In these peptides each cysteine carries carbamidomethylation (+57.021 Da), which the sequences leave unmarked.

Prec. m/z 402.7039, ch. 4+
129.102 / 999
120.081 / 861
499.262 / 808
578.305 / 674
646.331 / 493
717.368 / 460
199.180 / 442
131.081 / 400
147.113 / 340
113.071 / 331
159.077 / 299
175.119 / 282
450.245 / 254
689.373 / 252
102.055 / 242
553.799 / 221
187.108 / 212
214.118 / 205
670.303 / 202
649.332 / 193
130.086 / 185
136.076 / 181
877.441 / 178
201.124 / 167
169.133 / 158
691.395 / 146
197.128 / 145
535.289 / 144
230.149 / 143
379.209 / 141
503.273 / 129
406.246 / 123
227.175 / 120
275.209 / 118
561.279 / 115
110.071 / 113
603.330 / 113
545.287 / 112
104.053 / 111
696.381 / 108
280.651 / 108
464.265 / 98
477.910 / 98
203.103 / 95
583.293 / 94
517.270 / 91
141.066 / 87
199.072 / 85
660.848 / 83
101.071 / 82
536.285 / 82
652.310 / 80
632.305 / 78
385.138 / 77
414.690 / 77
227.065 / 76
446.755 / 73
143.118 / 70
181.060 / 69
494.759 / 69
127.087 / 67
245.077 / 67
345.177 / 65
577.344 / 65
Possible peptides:
1. GTEDVTKDINEMKK | 99%
Mods: none | Theoretical neutral mass: 1606.7872 Da | Mass error: -0.5 ppm | Share of listed intensity explained: 35% | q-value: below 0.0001 | Organism: Mus musculus | Residues whose order the peaks leave open: G1-T2, D8-I9
Assigned peaks:
y1 147.113
y2 275.209
y3 406.246
y4 535.289
y5 649.332
y7 877.441
y8++ 503.273
y9++ 553.799
y10++ 603.330
y11++ 660.848
b2 159.077
y1-H2O 129.102
y1-NH3 130.086
y5-NH3 632.305
y8-NH3++ 494.759
y9-NH3++ 545.287
b2-H2O 141.066
b4-H2O 385.138
b8-H2O++ 414.690
a2 131.081
int. TKD 345.177
imm E 102.055
imm M 104.053

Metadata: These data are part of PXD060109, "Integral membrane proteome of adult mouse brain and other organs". The sample derives from Mus musculus. The sample: genotype: wild type; material: kidney; extract: integral membrane fraction (carbonate-extracted); time: adult. Enzyme: trypsin.